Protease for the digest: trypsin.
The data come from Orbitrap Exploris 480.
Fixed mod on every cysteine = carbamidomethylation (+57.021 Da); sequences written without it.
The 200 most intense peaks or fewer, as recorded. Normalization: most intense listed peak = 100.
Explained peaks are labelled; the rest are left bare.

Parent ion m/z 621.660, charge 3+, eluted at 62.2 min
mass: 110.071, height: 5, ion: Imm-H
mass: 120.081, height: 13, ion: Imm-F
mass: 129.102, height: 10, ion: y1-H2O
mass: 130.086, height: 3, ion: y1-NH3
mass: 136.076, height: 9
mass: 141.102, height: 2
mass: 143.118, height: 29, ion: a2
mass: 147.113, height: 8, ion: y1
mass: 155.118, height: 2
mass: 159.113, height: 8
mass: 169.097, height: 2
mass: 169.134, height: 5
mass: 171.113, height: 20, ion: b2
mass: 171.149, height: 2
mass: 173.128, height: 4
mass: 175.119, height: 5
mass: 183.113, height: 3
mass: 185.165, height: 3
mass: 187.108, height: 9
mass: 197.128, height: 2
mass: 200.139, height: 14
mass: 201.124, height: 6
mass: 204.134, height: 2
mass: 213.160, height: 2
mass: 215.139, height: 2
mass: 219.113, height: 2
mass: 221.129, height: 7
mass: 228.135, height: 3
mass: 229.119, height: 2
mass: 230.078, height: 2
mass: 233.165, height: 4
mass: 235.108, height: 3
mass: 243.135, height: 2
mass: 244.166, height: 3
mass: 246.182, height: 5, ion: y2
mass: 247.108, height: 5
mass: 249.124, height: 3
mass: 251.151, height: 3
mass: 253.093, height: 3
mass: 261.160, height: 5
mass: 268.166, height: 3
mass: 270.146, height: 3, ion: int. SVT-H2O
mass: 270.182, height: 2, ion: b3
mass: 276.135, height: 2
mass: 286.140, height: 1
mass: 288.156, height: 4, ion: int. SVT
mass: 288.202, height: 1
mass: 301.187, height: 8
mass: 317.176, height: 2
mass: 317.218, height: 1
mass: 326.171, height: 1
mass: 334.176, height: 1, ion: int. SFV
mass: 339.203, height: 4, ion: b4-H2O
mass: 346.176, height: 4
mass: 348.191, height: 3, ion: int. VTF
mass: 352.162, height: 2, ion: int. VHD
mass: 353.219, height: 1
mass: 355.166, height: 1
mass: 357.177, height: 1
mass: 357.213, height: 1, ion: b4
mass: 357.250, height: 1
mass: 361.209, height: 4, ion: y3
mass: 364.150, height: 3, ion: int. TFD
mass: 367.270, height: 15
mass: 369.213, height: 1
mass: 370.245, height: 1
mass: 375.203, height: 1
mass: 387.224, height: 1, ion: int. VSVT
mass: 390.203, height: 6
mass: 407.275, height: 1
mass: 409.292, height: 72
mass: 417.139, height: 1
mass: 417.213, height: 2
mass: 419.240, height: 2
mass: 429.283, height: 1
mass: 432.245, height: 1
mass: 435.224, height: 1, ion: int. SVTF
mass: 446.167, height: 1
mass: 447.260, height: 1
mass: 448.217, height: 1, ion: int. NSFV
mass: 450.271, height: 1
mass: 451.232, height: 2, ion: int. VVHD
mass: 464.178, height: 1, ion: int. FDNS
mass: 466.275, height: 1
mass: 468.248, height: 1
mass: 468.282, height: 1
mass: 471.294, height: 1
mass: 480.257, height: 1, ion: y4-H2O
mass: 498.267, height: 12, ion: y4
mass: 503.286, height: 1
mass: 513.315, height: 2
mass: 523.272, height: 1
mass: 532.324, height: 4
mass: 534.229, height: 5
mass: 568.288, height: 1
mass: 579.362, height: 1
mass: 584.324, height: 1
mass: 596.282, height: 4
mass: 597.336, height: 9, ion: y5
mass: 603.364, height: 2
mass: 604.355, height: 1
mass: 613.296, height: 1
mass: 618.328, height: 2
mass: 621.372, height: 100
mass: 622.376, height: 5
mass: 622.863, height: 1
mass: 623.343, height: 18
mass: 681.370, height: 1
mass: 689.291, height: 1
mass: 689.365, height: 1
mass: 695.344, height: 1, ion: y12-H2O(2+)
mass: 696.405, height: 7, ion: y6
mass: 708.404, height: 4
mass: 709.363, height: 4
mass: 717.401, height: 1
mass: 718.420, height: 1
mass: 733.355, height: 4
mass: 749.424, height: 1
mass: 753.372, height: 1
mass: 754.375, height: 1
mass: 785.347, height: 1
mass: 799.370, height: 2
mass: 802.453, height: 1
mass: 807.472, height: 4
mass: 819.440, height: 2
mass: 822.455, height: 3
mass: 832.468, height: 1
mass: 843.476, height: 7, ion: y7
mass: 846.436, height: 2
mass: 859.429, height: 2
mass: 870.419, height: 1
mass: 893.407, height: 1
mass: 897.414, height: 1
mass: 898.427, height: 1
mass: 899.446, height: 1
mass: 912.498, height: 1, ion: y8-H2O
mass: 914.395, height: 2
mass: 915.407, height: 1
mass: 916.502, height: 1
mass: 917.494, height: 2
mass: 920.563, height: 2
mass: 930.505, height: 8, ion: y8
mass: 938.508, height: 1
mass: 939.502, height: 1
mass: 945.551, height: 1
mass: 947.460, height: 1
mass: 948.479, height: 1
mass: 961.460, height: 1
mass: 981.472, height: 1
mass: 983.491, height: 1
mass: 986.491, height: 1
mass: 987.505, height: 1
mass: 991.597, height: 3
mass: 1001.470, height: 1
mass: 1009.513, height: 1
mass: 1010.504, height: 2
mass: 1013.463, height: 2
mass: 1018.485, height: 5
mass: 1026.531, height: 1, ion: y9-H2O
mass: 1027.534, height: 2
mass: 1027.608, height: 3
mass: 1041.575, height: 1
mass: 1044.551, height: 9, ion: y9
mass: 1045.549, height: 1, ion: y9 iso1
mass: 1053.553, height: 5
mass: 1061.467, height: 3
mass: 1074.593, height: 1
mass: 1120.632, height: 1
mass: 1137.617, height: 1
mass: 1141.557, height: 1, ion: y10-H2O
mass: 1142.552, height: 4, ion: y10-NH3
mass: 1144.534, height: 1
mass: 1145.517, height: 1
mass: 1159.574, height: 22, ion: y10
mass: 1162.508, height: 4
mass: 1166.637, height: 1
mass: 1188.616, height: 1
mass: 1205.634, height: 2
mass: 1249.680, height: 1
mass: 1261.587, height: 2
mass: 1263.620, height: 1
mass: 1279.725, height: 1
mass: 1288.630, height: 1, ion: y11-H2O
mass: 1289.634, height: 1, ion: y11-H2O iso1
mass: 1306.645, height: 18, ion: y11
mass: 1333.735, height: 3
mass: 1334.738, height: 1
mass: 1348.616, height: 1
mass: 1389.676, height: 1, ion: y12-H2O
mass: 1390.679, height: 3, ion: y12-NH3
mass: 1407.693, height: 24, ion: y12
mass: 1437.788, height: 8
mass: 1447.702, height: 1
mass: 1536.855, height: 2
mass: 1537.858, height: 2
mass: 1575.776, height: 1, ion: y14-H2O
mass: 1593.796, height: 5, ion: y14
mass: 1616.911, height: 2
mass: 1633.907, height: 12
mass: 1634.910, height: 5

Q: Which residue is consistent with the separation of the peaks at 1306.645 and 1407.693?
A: A gap of 101.048 fits threonine (T), residue mass 101.048.

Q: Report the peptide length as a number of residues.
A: 17 residues.

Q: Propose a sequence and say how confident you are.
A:
1. AVVSVTFDNSFVVHDVK, probability 99%
Another precursor seems to contribute: NIPVGTLLHNIEMKPGK, charge 3, m/z 621.02; its peaks: y2 204.134, b2 228.135, y3 301.187, y4 429.283, y6 689.365, y7 802.453, b9 945.551, y9 1053.553, y10 1166.637, y11 1279.725, y13 1437.788, y14 1536.855, y15 1633.907